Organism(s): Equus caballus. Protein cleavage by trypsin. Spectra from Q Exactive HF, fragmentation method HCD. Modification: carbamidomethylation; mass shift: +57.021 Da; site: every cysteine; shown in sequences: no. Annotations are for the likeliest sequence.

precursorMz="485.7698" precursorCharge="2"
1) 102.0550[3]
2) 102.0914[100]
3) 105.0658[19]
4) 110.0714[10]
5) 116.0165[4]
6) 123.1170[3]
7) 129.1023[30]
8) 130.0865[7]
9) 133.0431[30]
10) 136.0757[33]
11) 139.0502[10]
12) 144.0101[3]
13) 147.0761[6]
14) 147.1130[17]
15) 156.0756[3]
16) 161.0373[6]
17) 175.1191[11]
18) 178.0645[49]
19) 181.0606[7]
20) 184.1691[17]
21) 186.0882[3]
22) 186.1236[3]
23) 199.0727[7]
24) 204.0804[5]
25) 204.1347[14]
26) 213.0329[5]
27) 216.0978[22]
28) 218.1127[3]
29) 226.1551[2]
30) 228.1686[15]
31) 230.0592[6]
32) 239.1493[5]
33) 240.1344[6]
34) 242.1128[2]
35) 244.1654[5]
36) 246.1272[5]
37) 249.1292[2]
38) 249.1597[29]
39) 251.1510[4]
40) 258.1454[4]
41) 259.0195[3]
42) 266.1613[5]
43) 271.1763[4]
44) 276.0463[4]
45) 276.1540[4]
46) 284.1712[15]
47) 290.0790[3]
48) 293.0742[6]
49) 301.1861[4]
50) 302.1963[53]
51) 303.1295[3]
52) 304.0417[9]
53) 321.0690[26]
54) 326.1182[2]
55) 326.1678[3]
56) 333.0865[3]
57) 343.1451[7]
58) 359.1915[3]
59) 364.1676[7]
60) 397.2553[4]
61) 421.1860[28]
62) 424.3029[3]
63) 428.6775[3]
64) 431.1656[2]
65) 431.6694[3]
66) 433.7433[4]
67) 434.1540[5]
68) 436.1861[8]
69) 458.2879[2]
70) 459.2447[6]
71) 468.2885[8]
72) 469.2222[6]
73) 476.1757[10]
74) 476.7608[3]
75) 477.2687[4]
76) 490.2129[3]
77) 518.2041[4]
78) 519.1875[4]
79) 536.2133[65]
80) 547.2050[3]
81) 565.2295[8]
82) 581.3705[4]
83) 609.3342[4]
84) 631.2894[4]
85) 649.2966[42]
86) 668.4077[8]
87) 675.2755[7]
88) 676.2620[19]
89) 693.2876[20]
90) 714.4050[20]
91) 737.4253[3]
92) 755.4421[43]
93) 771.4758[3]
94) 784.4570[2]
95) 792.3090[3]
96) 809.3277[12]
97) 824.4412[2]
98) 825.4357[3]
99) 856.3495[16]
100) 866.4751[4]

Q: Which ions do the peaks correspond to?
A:
147.1130 → y1
284.1712 → y2
397.2553 → y3
468.2885 → y4
581.3705 → y5
668.4077 → y6
755.4421 → y7
216.0978 → b2
303.1295 → b3
129.1023 → y1-H2O
130.0865 → y1-NH3
266.1613 → y2-H2O
737.4253 → y7-H2O
866.4751 → y8-NH3
433.7433 → y8-NH3 2+
199.0727 → b2-NH3
476.7608 → parent-H2O 2+
110.0714 → imm. H

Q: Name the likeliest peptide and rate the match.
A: SQSSLALHK (very high)

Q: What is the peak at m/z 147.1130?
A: Ion y1 is the peak at m/z 147.1130: the last residue (K), charge 1+.

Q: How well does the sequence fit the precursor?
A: Taking 485.7694 as the calculated m/z, the error equals +0.7 ppm.

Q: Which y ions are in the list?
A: y1, y2, y3, y4, y5, y6 and y7.

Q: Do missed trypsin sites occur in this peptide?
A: None.